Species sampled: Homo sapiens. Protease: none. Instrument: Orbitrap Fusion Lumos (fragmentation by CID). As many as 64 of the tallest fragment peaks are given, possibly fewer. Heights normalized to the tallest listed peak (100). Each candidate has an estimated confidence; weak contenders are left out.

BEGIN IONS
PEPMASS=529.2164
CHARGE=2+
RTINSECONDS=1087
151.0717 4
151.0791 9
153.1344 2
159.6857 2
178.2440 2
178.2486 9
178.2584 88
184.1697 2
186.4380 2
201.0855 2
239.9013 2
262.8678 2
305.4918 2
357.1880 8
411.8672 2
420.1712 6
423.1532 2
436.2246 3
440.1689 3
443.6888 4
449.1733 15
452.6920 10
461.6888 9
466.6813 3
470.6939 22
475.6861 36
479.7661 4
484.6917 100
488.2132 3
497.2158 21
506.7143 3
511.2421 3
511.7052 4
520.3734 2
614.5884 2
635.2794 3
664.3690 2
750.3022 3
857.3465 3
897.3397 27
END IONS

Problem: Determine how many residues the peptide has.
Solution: The peptide is 9 residues long.

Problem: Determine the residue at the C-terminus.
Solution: A (alanine).

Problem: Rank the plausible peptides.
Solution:
#1 AERYDDM(+15.99)AA (firm)

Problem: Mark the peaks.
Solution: y4+ at 423.1532, y7+ +RYD at 857.3465, b2+ +AE at 201.0855, b3+ +R at 357.1880, b5+ +YD at 635.2794, b6+ +D at 750.3022, b7+ +M(+15.99) at 897.3397, b7++ at 449.1733, b8++ +A at 484.6917, y7-H2O++ at 420.1712, b7-H2O++ at 440.1689, b8-H2O++ at 475.6861, p-CH4SO++ at 497.2158

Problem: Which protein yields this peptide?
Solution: 14-3-3 protein gamma (YWHAG, P61981), residues 17 to 25; number of other genes with the same peptide: 2.

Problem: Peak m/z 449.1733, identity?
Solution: Identity of m/z 449.1733: b7++ - the first 7 residues (AERYDDM), charge 2+.